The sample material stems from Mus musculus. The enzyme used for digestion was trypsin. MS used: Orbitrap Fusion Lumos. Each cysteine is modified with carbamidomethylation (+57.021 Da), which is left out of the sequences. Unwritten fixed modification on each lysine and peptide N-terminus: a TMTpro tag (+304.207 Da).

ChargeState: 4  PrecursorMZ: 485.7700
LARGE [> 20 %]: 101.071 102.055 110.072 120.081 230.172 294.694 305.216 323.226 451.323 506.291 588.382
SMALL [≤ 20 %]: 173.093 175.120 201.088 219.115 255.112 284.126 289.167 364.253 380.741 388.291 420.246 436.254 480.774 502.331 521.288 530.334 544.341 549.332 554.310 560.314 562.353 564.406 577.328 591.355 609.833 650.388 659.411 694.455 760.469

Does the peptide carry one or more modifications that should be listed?
No, none to report.

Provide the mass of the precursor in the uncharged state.
1939.051 Da = 4 × (m/z − 1.00728).

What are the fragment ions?
imm(Q) (101.071), imm(E) (102.055), imm(H) (110.072), imm(F) (120.081), int(TA) (173.093), int(AE) (201.088), int(FA) (219.115), y2(2+) (294.694), whole tag (305.216), y4(2+) (380.741), y5-H2O(2+) (436.254), y1 (451.323), y6(2+) (480.774), b2 (506.291), a3 (549.332), y7(2+) (554.310), b3 (577.328), y2 (588.382), y8-NH3(2+) (609.833), y3 (659.411), y4 (760.469)

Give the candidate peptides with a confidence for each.
NSAQQFAETAHK
Reliability: 0.99

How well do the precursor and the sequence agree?
m/z calculated: 485.7675. Resulting error: +5.2 ppm.

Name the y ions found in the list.
y1, y2, y3, y4, y6 and y7.

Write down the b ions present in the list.
b2 and b3.

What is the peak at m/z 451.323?
That peak, m/z 451.323, is y1: the last residue (K), charge 1+.